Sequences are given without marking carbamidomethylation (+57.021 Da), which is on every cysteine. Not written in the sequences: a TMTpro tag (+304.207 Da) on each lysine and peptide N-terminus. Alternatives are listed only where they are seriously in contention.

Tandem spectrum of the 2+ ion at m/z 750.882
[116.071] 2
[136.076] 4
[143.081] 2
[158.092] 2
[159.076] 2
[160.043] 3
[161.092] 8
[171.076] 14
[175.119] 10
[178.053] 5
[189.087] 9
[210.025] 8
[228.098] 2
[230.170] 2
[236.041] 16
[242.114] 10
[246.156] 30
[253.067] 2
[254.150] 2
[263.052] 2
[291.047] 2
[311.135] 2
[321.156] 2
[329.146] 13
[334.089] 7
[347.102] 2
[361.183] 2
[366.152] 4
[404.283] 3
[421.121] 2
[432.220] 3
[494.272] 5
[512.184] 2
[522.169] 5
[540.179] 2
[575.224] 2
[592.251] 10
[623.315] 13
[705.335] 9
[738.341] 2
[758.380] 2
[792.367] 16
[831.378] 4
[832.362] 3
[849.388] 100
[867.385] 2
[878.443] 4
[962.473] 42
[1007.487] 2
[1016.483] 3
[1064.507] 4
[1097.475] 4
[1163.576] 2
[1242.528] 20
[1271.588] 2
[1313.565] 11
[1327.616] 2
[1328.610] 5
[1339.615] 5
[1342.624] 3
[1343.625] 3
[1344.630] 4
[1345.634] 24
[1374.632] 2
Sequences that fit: {"VTEEDEGVYR": "99%"}
Modified residues: only the fixed ones
Formula: C58[13C]7H102N14[15N]2O24
Calculated mass: 1499.7428 Da
Bond coverage: 8 of 9
From protein: Vascular endothelial growth factor receptor 1 (Flt1, P35969)
Protein positions: 722-731
Organism: Mus musculus
Order not shown by the fragments: T2-E3
Explained peaks: 623.315 (y5), 175.119 (y1), 494.272 (y4), 878.443 (b5), 136.076 (imm. Y), 1097.475 (y9), 1064.507 (b7), 404.283 (b1), 158.092 (y1-NH3), 738.341 (y6), 321.156 (y2-NH3), 867.385 (y7), 1163.576 (b8), 1007.487 (b6)

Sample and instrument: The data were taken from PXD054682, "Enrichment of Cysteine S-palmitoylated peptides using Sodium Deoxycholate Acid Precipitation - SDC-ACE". The study's record names Acyrthosiphon pisum and Mus musculus. Recorded for this sample: material: tissue membrane protein fraction (pooled TMT mix of six tissues); tmt channels: kidney, heart, brain, liver, brown adipose tissue, white adipose tissue (2 replicates each), tissue mixture; extract: SDC-ACE enriched de-palmitoylated peptides; method: TMTpro labelling, high pH RP fractionation, Orbitrap Exploris 480, HCD; fraction: high pH fraction 04. Protease used: trypsin. Fragmented by HCD.